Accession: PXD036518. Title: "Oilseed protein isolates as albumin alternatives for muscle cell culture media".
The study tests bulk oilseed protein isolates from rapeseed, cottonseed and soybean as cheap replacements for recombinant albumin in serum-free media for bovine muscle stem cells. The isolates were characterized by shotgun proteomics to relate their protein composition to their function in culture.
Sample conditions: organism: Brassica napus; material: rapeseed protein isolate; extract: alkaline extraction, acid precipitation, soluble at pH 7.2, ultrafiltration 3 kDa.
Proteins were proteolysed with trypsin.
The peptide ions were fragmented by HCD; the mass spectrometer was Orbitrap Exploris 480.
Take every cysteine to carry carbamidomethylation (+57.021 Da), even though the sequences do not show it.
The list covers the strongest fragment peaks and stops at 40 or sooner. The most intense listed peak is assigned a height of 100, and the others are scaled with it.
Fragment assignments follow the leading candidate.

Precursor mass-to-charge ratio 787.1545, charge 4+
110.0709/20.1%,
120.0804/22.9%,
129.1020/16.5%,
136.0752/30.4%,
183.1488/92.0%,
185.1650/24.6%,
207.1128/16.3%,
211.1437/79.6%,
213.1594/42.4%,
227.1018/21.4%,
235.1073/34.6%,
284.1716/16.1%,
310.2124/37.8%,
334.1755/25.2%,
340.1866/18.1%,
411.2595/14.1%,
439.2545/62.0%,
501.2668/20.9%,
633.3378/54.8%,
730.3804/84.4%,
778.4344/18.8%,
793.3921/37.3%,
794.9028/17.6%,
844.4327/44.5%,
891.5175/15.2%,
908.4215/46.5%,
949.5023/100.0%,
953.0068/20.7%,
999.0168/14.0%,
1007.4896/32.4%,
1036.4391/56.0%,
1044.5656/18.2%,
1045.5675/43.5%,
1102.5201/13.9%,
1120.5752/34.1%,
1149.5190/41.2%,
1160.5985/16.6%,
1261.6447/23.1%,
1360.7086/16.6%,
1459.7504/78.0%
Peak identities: 284.1716 is y2 +HK, 793.3921 is y7, 908.4215 is y8 +D, 1007.4896 is y9 +V, 1120.5752 is y10 +L, 1459.7504 is y13 +PEI, 730.3804 is y13++, 794.9028 is y14++ +E, 844.4327 is y15++ +V, 949.5023 is y17++ +PI, 633.3378 is y17+++, 235.1073 is b2 +YA, 334.1755 is b3 +V, 1036.4391 is b9, 1149.5190 is b10 +L, 129.1020 is y1-H2O, 1261.6447 is y23-NH3++, 207.1128 is a2, 183.1488 is internal-PI-CO, 185.1650 is internal-VI-CO, 211.1437 is internal-PI, 213.1594 is internal-VI, 227.1018 is internal-EP, 310.2124 is internal-LVP, 340.1866 is internal-PEI, 439.2545 is internal-PIVE, 110.0709 is imm. H, 136.0752 is imm. Y
Likeliest peptide: YAVICQEN[Deamidated]GLVPIVEPEILVDGSHDIHK
Estimated probability: 80%